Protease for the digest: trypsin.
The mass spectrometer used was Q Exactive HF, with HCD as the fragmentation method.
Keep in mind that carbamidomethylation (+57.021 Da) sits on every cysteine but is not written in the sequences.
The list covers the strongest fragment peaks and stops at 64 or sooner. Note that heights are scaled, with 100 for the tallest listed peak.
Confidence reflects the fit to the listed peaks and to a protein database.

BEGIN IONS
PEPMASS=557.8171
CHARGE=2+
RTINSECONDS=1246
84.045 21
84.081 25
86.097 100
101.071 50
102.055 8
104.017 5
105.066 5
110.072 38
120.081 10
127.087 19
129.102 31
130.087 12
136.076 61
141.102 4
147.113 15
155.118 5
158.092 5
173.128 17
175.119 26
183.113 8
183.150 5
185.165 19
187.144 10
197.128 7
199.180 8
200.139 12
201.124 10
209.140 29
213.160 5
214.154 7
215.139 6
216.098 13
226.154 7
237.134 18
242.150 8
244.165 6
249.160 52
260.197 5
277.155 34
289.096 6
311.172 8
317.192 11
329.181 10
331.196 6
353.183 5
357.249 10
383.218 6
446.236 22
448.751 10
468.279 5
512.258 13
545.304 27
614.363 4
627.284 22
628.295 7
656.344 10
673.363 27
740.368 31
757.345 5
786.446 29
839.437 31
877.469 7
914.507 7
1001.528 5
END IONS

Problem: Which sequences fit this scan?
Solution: LSQLQVEAAR, probability 99%

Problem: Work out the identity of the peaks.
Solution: y1 +R 175.119, y3 +AA 317.192, y4 +E 446.236, y5 +V 545.304, y6 +Q 673.363, y7 +L 786.446, y8 +Q 914.507, b2 +LS 201.124, b3 +Q 329.181, y1-NH3 158.092, y8-H2O^2+ 448.751, b2-H2O 183.113, b3-H2O 311.172, a2 173.128, imm(E-H2O) 84.045, imm(L/I) 86.097, imm(Q) 101.071, imm(E) 102.055

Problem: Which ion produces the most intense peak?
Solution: For m/z 86.097, the assignment is imm(L/I): the immonium ion of leucine or isoleucine.

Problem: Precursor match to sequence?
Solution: Using the theoretical m/z of 557.8144, one obtains an error of +4.9 ppm.